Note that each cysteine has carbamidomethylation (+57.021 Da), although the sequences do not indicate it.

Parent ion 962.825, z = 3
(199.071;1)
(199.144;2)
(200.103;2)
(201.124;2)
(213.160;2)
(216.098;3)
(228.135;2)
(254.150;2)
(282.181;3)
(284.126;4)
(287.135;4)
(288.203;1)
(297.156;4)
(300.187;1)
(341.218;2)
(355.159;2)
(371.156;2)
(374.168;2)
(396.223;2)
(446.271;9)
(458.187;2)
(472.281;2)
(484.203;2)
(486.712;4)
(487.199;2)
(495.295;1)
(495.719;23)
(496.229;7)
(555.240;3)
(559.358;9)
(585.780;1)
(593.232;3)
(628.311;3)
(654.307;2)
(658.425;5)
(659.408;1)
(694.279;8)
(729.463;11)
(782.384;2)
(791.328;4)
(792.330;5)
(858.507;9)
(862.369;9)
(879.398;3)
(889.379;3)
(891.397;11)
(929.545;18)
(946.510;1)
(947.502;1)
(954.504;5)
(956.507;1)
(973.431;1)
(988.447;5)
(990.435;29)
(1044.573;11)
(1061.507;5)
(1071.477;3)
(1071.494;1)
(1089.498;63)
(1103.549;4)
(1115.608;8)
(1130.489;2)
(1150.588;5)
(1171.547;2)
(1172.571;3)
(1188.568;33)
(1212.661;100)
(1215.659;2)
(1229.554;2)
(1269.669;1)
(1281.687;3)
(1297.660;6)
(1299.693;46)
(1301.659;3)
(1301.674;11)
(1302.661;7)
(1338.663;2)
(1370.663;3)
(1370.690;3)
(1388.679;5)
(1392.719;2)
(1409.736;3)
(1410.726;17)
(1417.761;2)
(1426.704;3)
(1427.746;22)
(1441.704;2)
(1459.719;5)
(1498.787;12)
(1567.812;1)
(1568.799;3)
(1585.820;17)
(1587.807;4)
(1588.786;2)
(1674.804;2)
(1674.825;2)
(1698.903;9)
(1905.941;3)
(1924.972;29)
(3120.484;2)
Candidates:
1) TPHNDEPAQVVLSAQSPADAEAVLGTLR	near certain, 99%
PTMs: none
Theoretical neutral mass: 2885.4519 Da
Intensity explained: 78%
Backbone bonds with an ion: 20 of 27
From protein: Uncharacterized protein (SRIMR7_36850, A0ABY3ZC72)
Precursor neutral mass: 2885.453 Da
Ion assignments: y2+ 288.203, y4+ 446.271, y5+ 559.358, y6+ 658.425, y7+ 729.463, y8+ 858.507, y9+ 929.545, y10+ 1044.573, y11+ 1115.608, y12+ 1212.661, y13+ 1299.693, y14+ 1427.746, y15+ 1498.787, y16+ 1585.820, y17+ 1698.903, b6+ 694.279, b7+ 791.328, b8+ 862.369, b9+ 990.435, b9++ 495.719, b10+ 1089.498, b11+ 1188.568, b12+ 1301.659, b13+ 1388.679, b14+ 1459.719, b16+ 1674.804, y13-H2O+ 1281.687, y14-H2O+ 1409.736, y14-NH3+ 1410.726, y16-H2O+ 1567.812, y16-NH3+ 1568.799, b9-H2O++ 486.712, b9-NH3++ 487.199, b10-H2O+ 1071.477, b11-NH3+ 1171.547, b11-H2O++ 585.780, b13-H2O+ 1370.663, b14-H2O+ 1441.704, a10+ 1061.507, internal VV 199.144, internal AQ 200.103, internal LS 201.124, internal VL 213.160, internal QS 216.098, internal QV 228.135, internal PAD 284.126, internal SAQ 287.135, internal PAQ 297.156, internal AVLG 341.218, internal PADA 355.159, internal SPAD 371.156, internal SAQS 374.168, internal PAQV 396.223, internal PADAE 484.203, internal PAQVV 495.295, internal PADAEA 555.240, internal PHNDE 593.232

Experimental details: The biological source of the sample is Streptomyces rimosus subsp. rimosus. Digestion of the proteins employed trypsin. The spectra were recorded on Q Exactive HF. Fragment peaks have been charge-reduced to 1+ wherever their charge could be determined.